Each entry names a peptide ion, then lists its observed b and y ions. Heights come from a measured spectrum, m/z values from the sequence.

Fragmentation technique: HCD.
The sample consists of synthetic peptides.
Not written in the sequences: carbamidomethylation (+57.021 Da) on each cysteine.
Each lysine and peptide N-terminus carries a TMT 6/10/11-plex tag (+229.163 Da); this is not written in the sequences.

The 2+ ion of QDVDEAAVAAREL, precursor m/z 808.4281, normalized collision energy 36
358.229(41) b1 | 417.246(7) y3 | 473.256(100) b2 | 488.283(10) y4 | 559.320(13) y5 | 572.324(23) b3 | 658.388(9) y6 | 678.359(28) b11++ | 687.351(86) b4 | 729.425(17) y7
742.881(18) b12++ | 800.462(37) y8 | 816.394(58) b5 | 887.431(42) b6 | 929.505(91) y9 | 958.468(83) b7 | 1044.532(21) y10 | 1057.536(29) b8 | 1128.573(17) b9 | 1143.600(54) y11
1199.611(9) b10 | 1258.627(31) y12

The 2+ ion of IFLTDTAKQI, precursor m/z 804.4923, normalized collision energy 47
343.254(100) b1 | 490.323(62) b2 | 603.407(22) b3 | 617.418(11) y3 | 688.456(7) y4 | 704.454(7) b4 | 789.503(8) y5 | 819.481(28) b5 | 904.530(3) y6 | 920.529(8) b6
991.566(3) b7 | 1005.578(4) y7

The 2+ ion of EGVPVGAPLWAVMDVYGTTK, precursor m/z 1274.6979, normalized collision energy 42
359.213(33) b1 | 376.276(23) y1 | 416.234(100) b2 | 477.323(17) y2 | 515.303(97) b3 | 578.371(10) y3 | 612.355(9) b4 | 635.393(21) y4 | 711.424(14) b5 | 768.445(21) b6
798.456(17) y5 | 839.482(18) b7 | 897.524(12) y6 | 936.535(2) b8 | 1012.551(5) y7 | 1049.619(5) b9 | 1143.592(7) y8 | 1235.699(1) b10 | 1242.660(3) y9 | 1306.736(1) b11
1313.697(2) y10

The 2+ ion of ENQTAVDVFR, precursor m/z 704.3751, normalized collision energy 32
175.119(70) y1 | 322.187(6) y2 | 359.213(20) b1 | 404.222(4) y7++ | 421.256(100) y3 | 473.256(11) b2 | 536.283(6) y4 | 601.314(13) b3 | 635.351(3) y5 | 702.362(14) b4
706.388(10) y6 | 773.399(25) b5 | 807.436(9) y7 | 872.468(15) b6 | 935.495(7) y8 | 987.494(90) b7 | 1049.537(22) y9 | 1086.563(19) b8 | 1233.631(20) b9